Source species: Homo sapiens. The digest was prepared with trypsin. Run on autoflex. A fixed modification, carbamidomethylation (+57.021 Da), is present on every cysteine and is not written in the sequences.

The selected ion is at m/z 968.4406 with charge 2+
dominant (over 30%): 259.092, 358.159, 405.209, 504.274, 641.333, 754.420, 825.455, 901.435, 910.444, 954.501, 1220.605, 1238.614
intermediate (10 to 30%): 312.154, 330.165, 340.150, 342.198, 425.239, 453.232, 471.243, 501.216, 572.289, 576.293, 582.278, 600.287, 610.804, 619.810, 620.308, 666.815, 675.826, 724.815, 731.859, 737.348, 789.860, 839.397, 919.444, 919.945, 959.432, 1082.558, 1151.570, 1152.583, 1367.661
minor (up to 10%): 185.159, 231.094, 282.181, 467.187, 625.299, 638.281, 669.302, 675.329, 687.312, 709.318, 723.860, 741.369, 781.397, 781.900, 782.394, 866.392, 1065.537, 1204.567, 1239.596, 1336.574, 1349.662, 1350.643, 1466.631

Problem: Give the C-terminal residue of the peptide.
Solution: Arginine (R)

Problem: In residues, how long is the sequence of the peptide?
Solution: Number of residues: 16.

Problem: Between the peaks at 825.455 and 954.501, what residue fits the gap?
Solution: It works out to 129.046, which fits glutamate (E) (residue mass 129.043).

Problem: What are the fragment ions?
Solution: 405.209: y_3 +TER, 504.274: y_4 +V, 641.333: y_5 +H, 754.420: y_6 +L, 825.455: y_7 +A, 954.501: y_8 +E, 1082.558: y_9 +Q, 1336.574: y_11 +SS[+79.9663], 789.860: y_13++ +LE, 839.397: y_14++ +V, 259.092: b_2 +EE, 358.159: b_3 +V, 471.243: b_4 +L, 600.287: b_5 +E, 687.312: b_6 +S, 1065.537: y_9-NH3, 1151.570: y_10-H3PO4, 576.293: y_10-H3PO4++, 1238.614: y_11-H3PO4, 619.810: y_11-H3PO4++, 1367.661: y_12-H3PO4, 724.815: y_12-NH3++, 340.150: b_3-H2O, 453.232: b_4-H2O, 582.278: b_5-H2O, 669.302: b_6-H2O, 231.094: a_2, 330.165: a_3, 572.289: a_5, 919.444: prec-H3PO4++, 959.432: prec-H2O++, 620.308: y_11-H3PO4++ M+1, 919.945: prec-H3PO4++ M+1, 1152.583: y_10-H3PO4 M+1

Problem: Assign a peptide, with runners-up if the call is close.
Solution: EEVLESS[+79.9663]QEALHVTER, very high

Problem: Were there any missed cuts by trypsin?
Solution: Missed cleavages: none.

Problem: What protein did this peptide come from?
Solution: Gremlin-1 (GREM1, O60565), residues 71 to 86.